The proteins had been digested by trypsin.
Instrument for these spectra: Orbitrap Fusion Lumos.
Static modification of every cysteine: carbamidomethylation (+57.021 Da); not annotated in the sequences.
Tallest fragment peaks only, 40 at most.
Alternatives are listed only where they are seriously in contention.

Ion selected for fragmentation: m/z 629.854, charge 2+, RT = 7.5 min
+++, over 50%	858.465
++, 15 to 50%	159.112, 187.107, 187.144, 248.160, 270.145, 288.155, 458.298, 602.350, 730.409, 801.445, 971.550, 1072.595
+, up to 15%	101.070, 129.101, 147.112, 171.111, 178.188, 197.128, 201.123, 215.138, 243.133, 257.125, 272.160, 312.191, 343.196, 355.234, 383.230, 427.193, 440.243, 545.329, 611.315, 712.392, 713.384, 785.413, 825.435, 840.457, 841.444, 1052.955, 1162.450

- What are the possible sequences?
  1) SVTLGAQGSPITK (99%)

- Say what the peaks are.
  101.07 is Imm-Q, 129.10 is y1-H2O, 147.11 is y1, 159.11 is a2, 171.11 is LG internal, 187.11 is b2, 187.14 is TL-CO internal, 197.13 is TL-H2O internal, 201.12 is VT internal, 215.14 is TL internal, 248.16 is y2, 257.13 is GAQ internal, 270.15 is b3-H2O, 272.16 is TLG internal, 288.16 is b3, 312.19 is PIT internal, 343.20 is TLGA internal, 383.23 is b4-H2O, 458.30 is y4, 545.33 is y5, 602.35 is y6, 712.39 is y7-H2O, 713.38 is y7-NH3, 730.41 is y7, 801.45 is y8, 840.46 is y9-H2O, 841.44 is y9-NH3, 858.47 is y9, 971.55 is y10, 1072.60 is y11

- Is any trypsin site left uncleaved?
  Missed sites: 0.

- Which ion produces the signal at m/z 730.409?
  The signal at m/z 730.409 corresponds to y7, namely the last 7 residues (QGSPITK), charge 1+.

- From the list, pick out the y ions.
  y1, y2, y4, y5, y6, y7, y8, y9, y10 and y11.

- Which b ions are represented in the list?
  b2 and b3.